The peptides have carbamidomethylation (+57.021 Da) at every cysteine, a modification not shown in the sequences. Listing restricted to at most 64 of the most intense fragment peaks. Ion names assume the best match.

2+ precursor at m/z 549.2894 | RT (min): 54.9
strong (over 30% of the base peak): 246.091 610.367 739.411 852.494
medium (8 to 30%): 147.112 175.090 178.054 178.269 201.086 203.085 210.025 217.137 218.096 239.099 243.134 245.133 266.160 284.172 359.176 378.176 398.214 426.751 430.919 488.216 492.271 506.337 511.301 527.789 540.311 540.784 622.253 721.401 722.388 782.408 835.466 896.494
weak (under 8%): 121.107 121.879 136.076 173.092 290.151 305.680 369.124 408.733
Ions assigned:
147.11	y1
284.17	y2
398.21	y3
511.30	y4
610.37	y5
739.41	y6
852.49	y7
426.75	y7^2
492.27	y8^2
246.09	b2
359.18	b3
488.22	b4
266.16	y2-18
721.40	y6-18
722.39	y6-17
835.47	y7-17
218.10	a2
540.78	precursor-17^2
217.14	MI-28 internal
243.13	IE internal
245.13	MI internal
Sequences that fit:
* (carb)-AMIEVINHK	high, 90%
Chemical formula: C47H80N14O14S
Matched intensity: 70%
Bond coverage: 8 of 8
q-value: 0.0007
Species: Mus musculus
Residues the ladder does not order: none

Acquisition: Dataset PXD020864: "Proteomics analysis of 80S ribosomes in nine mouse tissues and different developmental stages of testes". The sample was obtained from Mus musculus. Experimental condition: material: testis; time: 4 weeks postnatal; extract: 80S ribosome (monosome) proteins. Cleavage enzyme: trypsin. MS2 spectra: HCD, acquired on Orbitrap Fusion Lumos.